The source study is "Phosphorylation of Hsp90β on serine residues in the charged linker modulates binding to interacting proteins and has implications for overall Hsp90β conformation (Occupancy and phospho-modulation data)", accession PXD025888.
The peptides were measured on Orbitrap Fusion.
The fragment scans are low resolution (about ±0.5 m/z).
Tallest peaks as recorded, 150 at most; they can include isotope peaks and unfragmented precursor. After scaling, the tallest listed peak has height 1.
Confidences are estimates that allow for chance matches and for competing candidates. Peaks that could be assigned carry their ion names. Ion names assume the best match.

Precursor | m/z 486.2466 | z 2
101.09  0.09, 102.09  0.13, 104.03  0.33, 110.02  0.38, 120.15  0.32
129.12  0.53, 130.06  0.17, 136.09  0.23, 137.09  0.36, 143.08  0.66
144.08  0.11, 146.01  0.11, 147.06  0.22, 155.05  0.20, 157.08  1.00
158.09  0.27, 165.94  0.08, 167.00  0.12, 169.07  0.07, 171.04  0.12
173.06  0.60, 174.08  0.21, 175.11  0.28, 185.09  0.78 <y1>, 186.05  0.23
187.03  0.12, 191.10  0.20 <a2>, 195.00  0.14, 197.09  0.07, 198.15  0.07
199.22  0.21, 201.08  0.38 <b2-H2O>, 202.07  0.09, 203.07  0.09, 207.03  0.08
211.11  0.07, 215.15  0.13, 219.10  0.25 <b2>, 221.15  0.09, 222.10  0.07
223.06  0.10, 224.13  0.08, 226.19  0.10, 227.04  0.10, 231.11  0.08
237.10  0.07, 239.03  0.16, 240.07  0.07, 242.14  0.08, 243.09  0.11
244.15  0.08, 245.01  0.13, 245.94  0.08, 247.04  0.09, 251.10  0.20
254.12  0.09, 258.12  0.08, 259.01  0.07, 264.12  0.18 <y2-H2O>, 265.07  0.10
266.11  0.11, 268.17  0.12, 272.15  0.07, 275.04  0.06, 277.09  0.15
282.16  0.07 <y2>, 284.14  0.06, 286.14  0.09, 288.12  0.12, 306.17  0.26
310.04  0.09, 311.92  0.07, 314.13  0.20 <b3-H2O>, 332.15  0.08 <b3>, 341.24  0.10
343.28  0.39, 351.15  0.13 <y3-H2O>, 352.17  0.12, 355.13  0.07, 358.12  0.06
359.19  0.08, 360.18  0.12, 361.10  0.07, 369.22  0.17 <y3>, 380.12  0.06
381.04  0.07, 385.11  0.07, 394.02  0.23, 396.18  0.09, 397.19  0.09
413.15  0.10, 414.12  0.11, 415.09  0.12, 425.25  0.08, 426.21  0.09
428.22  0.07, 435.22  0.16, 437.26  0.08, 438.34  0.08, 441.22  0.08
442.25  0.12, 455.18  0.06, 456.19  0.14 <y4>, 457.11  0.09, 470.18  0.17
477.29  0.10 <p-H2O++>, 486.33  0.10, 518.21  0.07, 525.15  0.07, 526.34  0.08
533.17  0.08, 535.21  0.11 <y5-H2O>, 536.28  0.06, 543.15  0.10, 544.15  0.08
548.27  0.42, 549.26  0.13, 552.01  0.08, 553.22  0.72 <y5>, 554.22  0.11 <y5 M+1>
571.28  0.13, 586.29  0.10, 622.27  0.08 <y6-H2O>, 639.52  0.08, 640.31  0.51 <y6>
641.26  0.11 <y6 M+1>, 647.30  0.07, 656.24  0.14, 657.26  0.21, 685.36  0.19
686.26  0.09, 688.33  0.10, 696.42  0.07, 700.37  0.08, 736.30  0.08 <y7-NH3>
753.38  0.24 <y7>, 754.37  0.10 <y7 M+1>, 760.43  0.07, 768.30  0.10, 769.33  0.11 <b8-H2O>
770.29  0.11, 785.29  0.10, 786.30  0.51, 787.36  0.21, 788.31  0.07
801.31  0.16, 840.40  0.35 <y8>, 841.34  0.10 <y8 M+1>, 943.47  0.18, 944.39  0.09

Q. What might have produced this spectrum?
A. MSLSPSSPR[Label:13C(6)15N(4)]
Probability correct: 99%

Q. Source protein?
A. Ankyrin repeat and LEM domain-containing protein 2 (ANKLE2, Q86XL3), residues 801 to 809.

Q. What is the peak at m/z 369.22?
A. m/z 369.22: y3, the last 3 residues (SPR), charge 1+.

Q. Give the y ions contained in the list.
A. y1, y2, y3, y4, y5, y6, y7 and y8.